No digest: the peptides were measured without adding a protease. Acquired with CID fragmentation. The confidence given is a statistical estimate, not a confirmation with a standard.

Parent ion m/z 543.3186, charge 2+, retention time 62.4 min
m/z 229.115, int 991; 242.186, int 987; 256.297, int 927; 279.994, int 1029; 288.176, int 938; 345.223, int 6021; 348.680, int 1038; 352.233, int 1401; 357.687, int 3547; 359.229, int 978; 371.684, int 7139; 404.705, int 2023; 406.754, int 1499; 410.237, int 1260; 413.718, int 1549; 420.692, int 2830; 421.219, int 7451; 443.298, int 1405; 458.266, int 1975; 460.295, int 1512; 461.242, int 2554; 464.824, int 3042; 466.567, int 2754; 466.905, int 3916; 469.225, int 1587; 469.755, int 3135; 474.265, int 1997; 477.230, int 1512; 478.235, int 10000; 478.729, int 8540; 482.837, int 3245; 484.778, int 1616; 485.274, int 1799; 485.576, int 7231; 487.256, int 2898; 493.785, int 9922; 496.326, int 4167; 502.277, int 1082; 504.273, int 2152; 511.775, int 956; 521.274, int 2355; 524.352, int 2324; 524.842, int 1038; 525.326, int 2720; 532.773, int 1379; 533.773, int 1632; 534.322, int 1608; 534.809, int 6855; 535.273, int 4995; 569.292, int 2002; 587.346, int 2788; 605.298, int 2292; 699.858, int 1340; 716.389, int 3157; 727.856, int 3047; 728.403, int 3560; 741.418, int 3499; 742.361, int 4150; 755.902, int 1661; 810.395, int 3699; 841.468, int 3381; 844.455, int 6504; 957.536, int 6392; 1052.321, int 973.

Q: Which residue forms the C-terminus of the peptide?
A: V, that is, valine.

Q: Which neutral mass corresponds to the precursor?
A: In daltons, 1084.623, from (m/z − 1.00728) × 2.

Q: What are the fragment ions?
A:
  345.22 y3
  474.27 y4
  587.35 y5
  716.39 y6
  844.46 y7
  957.54 y8
  242.19 b2
  741.42 b6
  484.78 b8^2+
  413.72 y7-18^2+
  352.23 b3-18
  534.32 prec-18^2+
  534.81 prec-17^2+

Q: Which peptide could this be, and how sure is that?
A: KLQELEARV
Confidence: high, 99%

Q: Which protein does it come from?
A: Nesprin-3 (SYNE3, Q6ZMZ3), residues 844 to 852.

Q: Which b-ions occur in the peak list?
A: b2, b6 and b8.

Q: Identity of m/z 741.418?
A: m/z 741.418 is due to b6, that is, the first 6 residues (KLQELE), charge 1+.